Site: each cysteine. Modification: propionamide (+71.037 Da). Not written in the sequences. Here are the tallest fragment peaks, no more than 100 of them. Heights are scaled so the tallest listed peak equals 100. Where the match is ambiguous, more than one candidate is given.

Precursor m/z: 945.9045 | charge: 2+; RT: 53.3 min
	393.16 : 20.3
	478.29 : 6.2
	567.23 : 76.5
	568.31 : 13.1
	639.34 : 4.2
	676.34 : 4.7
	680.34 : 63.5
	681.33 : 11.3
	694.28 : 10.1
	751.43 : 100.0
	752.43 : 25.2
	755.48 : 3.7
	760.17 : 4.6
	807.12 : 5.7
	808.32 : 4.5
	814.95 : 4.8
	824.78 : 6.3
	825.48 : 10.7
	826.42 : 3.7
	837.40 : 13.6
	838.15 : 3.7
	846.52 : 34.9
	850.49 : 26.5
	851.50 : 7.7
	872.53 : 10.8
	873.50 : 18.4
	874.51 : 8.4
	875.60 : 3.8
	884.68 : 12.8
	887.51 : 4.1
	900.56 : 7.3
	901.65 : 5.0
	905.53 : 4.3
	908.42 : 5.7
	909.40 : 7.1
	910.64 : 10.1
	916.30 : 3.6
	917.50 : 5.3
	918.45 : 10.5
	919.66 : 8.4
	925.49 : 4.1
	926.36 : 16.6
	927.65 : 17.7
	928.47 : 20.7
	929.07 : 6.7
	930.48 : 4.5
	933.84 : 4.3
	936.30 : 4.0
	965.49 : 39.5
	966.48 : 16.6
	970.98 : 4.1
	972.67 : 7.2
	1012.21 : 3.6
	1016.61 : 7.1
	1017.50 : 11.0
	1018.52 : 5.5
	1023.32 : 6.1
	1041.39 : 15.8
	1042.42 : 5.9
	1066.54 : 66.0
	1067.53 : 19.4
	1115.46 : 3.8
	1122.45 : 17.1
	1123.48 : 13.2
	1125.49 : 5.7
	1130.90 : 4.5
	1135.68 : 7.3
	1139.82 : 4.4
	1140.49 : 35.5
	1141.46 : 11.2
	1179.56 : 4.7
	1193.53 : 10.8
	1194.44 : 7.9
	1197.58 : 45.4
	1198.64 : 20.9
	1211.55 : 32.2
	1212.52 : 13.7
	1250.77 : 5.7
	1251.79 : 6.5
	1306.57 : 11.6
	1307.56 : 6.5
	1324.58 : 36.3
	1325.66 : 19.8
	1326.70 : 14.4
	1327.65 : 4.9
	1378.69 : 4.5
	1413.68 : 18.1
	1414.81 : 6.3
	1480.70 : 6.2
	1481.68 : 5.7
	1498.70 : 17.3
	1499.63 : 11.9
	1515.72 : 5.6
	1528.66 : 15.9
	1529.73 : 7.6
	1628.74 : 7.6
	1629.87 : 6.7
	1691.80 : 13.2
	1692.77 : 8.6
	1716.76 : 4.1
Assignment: AQYDSEMTDVALCSMR
Estimated probability: 0.99
Molecular formula: C76H123N21O29S3; Theoretical neutral mass: 1889.7958 Da; Explained intensity: 74%; Cleavages seen: 13 of 15; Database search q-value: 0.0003
Annotation:
y6: 751.43
y4: 567.23
y9: 1066.54
y5: 680.34
y10: 1197.58
y8: 965.49
b12: 1324.58
b10: 1140.49
y14++: 846.52
b11: 1211.55
y7: 850.49
y6 isotope: 752.43
y10 isotope: 1198.64
y3: 393.16
b12 isotope: 1325.66
y9 isotope: 1067.53
y12: 1413.68
b13: 1498.70
b10-H2O: 1122.45
b8: 926.36
y8 isotope: 966.48
y13: 1528.66
b9: 1041.39
b11 isotope: 1212.52
y14-H2O++: 837.40
y14: 1691.80
y4 isotope: 568.31
b13 isotope: 1499.63
b12-H2O: 1306.57
y5 isotope: 681.33
b10 isotope: 1141.46
b11-H2O: 1193.53
b7: 825.48
y15++: 910.64
b6: 694.28
y14 isotope: 1692.77
y7 isotope: 851.50
y13 isotope: 1529.73
b8-NH3: 909.40
y12 isotope: 1414.81
b13-H2O: 1480.70
b4: 478.29
b9-H2O: 1023.32
b9 isotope: 1042.42
b8-H2O: 908.42
b6-H2O: 676.34
y10-H2O: 1179.56
b15: 1716.76
b7 isotope: 826.42

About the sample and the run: Experimental condition: run type: fraction series; organism: Methanosaeta and Candidatus Velamenicoccus archaeovorus (enrichment culture); material: cells; medium: methanogenic medium with limonene as carbon source; fraction: gel slice 10. Digestion of the proteins employed trypsin. MS instrument: LTQ Orbitrap Velos | fragmentation: CID. Fragments were measured at unit resolution, so match them within 0.5 m/z.